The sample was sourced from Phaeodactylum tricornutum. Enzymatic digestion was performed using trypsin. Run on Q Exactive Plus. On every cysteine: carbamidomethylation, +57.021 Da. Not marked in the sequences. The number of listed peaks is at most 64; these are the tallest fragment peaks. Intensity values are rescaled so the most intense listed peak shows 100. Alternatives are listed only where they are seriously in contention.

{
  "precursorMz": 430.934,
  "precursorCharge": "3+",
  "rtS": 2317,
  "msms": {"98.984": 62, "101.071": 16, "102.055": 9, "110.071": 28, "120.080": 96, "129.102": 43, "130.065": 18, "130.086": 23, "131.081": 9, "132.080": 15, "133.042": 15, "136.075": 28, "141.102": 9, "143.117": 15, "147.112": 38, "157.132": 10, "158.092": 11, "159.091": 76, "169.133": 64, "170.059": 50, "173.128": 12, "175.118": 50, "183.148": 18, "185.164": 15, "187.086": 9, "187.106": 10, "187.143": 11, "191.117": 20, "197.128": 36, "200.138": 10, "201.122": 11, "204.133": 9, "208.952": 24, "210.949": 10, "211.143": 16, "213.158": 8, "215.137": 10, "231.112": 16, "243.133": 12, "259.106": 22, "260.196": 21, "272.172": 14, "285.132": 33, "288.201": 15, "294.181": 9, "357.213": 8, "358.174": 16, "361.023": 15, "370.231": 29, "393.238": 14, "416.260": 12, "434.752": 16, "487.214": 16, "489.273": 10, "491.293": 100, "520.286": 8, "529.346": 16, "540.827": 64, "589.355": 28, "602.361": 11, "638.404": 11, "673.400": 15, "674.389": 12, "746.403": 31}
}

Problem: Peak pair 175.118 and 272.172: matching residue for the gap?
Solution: Between the peaks lies a gap of 97.054, matching proline (P), for which the residue mass is 97.053.

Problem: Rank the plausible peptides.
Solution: IPVLETPIRPR 99%

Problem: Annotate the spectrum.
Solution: 491.293: y8^2; 540.827: y9^2; 175.118: y1; 370.231: y6^2; 589.355: y10^2; 183.148: a2; 211.143: b2; 434.752: y7^2; 272.172: y2; 393.238: y10^3; 158.092: y1-17; 638.404: y5; 102.055: E immonium